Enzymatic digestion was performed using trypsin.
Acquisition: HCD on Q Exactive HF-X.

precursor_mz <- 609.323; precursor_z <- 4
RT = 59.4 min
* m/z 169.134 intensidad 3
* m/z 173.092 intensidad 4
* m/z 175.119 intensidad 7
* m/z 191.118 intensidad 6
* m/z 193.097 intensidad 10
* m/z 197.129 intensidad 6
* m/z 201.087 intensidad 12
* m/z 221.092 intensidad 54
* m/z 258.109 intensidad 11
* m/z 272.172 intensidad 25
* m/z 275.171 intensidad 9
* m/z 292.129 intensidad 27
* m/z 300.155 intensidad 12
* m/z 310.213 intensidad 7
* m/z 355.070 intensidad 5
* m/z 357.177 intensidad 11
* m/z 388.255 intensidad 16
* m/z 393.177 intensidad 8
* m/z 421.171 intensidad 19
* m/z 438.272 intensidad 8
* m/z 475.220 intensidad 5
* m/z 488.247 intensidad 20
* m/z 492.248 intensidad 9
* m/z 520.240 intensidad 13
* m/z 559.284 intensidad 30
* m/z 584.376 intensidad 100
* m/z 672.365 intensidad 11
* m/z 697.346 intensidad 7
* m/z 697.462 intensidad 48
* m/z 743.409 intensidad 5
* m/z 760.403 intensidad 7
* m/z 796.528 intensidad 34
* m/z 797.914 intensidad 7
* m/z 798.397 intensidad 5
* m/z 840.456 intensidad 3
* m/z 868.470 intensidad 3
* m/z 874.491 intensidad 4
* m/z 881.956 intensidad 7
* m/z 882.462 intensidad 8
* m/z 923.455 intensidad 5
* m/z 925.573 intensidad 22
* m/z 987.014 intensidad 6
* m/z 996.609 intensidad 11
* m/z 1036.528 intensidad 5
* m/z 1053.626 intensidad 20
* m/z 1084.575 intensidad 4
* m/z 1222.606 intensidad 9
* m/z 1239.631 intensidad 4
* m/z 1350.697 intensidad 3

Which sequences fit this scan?
KPSPAESPELWKPFPAIASEPR [very high, 99%]

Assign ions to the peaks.
175.119 [y1], 272.172 [y2], 488.247 [y4], 559.284 [y5], 672.365 [y6], 697.346 [b7], 743.409 [y7], 797.914 [b14^2+], 840.456 [y8], 881.956 [b16^2+], 882.462 [b16^2+ 13C], 923.455 [b9], 1036.528 [b10], 1084.575 [y10], 1222.606 [b11], 1350.697 [b12]
Likely interfering peptide: YGAEVIPVLQK [z=2] - 221.092 [b2], 275.171 [y2], 292.129 [b3], 388.255 [y3], 421.171 [b4], 520.240 [b5], 584.376 [y5], 697.462 [y6], 796.528 [y7], 925.573 [y8], 996.609 [y9], 1053.626 [y10]